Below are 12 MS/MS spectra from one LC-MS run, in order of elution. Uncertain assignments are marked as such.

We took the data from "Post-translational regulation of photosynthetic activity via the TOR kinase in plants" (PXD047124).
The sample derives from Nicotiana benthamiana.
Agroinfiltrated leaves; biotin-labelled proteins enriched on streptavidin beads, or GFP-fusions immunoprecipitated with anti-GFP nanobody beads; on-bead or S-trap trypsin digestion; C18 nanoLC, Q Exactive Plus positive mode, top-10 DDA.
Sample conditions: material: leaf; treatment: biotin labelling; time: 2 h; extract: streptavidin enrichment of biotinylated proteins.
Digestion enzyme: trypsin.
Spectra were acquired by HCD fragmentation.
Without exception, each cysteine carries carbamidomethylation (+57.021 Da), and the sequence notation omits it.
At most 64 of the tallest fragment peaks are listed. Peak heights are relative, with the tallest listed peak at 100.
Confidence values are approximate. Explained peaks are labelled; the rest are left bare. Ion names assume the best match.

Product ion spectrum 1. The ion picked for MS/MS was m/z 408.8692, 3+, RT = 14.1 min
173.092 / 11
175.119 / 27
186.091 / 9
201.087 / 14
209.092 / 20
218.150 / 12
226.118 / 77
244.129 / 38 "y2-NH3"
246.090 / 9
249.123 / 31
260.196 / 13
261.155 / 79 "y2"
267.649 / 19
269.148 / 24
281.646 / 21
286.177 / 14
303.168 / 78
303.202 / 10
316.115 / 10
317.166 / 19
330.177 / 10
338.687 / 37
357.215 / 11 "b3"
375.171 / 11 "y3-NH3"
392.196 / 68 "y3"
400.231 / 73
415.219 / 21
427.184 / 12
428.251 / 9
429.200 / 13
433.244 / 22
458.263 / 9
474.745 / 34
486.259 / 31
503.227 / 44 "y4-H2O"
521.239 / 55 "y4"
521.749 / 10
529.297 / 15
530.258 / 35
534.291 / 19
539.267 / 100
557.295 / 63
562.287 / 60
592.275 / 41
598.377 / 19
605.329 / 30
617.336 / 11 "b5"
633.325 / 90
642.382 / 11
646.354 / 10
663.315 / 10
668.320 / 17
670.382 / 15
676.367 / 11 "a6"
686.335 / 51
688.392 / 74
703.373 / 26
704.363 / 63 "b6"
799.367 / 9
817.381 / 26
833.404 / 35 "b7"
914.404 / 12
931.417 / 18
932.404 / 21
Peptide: LKDM[Oxidation]LSEMNK (more likely than not)

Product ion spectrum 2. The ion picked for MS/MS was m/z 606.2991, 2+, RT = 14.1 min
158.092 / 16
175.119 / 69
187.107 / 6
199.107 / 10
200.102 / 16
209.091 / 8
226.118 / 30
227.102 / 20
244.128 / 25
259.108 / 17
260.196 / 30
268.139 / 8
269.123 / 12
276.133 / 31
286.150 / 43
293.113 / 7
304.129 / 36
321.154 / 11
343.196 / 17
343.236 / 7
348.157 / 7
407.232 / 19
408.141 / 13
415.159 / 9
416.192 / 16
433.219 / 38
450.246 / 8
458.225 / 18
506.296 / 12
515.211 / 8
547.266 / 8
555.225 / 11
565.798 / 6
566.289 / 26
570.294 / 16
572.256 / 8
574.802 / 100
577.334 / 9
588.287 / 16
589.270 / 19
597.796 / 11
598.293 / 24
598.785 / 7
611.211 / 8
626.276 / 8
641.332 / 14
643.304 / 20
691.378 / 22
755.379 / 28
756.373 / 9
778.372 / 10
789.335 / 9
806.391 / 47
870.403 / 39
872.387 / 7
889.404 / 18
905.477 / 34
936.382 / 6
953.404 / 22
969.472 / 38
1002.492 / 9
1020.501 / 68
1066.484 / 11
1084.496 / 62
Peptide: unassigned

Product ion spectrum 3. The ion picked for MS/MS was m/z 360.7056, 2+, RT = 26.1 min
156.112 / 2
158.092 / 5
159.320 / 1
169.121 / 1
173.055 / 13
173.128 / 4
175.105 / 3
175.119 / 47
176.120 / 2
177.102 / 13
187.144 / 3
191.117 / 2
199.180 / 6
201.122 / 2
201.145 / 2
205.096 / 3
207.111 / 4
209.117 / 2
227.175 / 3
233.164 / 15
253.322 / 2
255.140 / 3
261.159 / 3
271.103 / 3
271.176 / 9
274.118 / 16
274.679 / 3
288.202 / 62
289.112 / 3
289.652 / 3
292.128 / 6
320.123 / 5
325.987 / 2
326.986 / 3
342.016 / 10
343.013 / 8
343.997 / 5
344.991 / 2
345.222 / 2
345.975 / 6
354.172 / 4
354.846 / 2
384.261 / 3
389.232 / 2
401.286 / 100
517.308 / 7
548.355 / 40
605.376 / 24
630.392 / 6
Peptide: unidentified

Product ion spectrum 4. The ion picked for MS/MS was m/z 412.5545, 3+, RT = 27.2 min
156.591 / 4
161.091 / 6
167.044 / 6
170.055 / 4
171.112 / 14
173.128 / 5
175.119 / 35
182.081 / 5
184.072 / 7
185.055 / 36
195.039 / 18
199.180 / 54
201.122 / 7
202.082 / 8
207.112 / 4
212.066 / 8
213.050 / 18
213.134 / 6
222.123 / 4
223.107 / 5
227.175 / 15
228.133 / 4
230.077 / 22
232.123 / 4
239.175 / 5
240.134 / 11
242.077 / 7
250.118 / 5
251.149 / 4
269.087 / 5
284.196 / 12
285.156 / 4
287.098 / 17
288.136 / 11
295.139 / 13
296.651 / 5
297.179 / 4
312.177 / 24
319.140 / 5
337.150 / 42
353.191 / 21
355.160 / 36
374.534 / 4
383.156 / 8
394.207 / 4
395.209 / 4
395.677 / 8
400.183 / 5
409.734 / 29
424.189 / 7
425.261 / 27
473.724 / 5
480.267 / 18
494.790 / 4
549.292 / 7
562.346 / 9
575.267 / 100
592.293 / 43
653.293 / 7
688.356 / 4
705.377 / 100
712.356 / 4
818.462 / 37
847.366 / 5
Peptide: no peptide assigned

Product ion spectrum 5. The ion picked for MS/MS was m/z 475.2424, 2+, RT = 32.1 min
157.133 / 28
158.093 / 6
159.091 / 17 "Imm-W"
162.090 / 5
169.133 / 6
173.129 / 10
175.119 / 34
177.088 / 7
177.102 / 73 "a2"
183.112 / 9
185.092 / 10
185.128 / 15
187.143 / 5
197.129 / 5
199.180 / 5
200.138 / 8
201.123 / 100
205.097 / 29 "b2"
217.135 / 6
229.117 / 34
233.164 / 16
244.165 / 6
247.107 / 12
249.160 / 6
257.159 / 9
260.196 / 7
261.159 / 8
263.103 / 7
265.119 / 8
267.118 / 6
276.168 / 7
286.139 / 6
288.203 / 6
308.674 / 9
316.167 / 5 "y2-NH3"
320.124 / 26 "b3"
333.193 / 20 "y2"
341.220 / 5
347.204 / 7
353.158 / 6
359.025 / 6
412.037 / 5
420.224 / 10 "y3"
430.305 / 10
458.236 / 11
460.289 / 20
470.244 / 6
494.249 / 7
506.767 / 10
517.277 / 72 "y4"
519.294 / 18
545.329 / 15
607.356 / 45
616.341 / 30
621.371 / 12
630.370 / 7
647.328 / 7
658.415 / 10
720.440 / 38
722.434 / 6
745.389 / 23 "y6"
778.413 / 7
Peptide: GFDIPSWK (more likely than not)

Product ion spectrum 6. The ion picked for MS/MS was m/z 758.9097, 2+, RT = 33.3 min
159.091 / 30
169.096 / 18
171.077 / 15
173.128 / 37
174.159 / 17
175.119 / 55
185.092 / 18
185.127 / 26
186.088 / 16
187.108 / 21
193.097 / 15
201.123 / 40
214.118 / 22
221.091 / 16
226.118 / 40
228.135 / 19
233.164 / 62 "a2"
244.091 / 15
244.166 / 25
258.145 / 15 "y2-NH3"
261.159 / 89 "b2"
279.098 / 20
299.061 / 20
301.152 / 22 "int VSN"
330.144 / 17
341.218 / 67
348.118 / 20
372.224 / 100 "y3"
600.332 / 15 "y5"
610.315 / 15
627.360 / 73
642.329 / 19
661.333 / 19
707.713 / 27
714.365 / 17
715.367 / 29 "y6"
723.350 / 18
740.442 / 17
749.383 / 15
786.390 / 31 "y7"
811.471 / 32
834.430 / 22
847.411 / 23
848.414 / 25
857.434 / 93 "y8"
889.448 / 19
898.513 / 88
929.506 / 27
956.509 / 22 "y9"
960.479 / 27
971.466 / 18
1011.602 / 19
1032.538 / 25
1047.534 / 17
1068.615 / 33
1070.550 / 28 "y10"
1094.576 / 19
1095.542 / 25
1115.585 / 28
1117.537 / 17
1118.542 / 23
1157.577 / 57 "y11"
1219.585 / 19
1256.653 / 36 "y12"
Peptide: IFVSNVAADLDPQK (highly likely)

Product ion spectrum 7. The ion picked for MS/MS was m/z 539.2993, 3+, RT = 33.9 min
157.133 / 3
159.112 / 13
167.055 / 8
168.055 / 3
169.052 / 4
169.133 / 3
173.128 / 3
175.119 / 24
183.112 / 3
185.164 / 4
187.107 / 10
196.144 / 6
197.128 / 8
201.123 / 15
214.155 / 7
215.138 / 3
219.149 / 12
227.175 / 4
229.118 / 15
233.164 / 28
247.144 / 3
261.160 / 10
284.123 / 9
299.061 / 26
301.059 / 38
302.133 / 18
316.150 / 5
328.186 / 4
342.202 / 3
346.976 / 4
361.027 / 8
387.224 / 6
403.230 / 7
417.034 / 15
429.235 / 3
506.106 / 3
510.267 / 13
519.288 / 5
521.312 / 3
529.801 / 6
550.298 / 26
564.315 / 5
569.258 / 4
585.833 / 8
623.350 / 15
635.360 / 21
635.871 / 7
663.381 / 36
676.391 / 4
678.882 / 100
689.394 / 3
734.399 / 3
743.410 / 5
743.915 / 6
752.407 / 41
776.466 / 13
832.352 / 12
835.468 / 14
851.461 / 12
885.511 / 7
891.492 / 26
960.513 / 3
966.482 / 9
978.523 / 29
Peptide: no reliable match

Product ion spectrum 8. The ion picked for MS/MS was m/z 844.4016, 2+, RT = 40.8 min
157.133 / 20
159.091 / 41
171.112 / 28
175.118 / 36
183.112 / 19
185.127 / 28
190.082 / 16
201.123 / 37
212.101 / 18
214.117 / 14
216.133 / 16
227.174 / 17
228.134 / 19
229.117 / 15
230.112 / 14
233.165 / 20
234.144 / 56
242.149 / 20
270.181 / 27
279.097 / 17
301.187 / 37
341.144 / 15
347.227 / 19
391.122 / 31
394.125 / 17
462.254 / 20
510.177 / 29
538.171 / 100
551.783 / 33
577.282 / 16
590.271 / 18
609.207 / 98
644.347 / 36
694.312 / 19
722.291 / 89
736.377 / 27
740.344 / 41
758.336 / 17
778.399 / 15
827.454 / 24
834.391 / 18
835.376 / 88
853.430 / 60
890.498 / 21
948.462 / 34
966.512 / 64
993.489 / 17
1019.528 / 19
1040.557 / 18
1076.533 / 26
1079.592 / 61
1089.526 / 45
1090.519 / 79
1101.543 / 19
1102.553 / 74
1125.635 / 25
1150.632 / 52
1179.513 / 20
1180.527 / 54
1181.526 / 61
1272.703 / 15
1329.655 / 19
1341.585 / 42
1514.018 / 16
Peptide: unknown

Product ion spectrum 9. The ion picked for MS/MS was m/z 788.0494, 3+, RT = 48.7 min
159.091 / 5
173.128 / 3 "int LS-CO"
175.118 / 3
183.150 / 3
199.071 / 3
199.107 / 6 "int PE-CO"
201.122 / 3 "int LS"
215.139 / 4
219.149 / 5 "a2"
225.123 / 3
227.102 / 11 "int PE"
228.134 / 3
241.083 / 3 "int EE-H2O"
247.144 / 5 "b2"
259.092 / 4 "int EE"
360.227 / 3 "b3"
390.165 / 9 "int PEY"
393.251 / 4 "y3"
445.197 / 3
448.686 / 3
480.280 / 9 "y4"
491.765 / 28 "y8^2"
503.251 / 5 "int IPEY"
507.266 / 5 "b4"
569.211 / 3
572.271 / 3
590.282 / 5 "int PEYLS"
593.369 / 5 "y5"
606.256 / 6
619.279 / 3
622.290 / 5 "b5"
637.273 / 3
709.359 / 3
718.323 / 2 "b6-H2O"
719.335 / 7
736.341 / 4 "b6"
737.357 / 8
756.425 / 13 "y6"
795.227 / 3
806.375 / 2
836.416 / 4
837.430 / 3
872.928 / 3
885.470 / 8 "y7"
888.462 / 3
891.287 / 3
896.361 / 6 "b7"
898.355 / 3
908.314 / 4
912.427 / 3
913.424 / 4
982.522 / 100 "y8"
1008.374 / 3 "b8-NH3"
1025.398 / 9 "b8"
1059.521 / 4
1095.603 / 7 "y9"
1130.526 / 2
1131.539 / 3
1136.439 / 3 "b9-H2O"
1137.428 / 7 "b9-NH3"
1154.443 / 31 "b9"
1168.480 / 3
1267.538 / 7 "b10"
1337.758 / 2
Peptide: VFIM[Oxidation]DNCEELIPEYLSFVK (almost certain)

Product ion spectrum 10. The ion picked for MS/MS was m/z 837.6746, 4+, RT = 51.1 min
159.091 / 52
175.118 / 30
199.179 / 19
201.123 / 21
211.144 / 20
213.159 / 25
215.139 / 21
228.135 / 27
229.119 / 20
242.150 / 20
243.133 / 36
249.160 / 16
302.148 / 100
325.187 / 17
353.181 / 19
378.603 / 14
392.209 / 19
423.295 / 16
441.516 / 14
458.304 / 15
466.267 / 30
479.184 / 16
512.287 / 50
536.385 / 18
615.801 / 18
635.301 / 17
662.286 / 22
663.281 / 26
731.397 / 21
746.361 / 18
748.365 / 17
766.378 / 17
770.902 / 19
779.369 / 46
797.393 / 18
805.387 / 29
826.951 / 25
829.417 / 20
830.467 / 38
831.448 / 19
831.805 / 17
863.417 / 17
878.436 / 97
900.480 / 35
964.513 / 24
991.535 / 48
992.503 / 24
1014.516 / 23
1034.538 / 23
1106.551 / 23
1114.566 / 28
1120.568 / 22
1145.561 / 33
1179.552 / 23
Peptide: no confident match

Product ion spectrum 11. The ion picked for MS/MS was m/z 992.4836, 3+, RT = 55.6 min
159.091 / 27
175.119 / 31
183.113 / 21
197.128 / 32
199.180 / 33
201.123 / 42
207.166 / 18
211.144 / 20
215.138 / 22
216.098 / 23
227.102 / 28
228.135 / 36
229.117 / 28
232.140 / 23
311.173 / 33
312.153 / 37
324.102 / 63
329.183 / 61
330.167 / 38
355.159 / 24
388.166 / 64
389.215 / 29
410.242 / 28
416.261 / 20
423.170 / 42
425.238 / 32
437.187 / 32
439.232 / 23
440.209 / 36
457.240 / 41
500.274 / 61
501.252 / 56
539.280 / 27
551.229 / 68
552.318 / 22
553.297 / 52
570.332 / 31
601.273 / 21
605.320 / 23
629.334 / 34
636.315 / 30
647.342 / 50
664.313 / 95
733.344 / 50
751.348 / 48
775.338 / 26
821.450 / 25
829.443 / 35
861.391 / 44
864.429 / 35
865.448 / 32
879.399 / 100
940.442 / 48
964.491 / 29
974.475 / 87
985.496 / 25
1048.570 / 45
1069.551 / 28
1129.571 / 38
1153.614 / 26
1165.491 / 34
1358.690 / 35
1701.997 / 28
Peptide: unidentified

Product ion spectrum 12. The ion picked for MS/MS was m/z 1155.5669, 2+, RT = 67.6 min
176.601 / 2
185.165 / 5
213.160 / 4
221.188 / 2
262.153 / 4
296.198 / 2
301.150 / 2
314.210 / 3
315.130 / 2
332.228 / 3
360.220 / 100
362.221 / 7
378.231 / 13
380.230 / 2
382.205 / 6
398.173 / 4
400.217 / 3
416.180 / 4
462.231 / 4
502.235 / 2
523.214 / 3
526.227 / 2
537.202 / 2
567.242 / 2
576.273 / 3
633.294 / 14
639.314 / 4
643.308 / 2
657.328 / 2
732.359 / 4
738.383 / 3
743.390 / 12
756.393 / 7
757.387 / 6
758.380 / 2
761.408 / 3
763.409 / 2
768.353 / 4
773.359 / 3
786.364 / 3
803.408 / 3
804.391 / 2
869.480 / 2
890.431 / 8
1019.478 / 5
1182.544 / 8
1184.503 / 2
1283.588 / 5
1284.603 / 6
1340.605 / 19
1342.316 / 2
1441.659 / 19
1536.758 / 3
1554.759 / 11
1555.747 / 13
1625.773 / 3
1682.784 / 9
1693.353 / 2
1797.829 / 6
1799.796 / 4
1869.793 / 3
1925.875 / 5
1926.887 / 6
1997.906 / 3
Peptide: none found